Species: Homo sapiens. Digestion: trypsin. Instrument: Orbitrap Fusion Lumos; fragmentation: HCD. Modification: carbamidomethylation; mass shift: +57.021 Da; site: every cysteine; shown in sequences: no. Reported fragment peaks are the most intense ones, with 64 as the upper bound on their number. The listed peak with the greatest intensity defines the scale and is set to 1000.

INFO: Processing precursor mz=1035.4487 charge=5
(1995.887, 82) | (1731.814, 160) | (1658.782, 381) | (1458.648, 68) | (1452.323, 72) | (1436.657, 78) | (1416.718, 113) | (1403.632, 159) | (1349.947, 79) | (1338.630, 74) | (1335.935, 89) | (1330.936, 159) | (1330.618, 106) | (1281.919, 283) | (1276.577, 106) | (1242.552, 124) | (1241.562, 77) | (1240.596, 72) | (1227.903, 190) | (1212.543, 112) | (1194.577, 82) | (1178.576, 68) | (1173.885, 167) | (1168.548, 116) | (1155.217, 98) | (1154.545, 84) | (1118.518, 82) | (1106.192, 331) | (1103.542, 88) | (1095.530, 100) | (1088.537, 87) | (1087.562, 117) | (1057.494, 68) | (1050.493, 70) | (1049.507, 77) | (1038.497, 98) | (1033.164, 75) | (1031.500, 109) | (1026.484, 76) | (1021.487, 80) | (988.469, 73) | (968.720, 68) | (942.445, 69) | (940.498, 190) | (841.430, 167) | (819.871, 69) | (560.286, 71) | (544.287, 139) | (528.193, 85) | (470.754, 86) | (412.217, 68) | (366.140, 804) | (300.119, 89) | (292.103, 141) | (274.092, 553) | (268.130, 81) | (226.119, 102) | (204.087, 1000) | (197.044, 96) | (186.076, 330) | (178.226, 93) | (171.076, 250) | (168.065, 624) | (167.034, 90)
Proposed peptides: no reliable match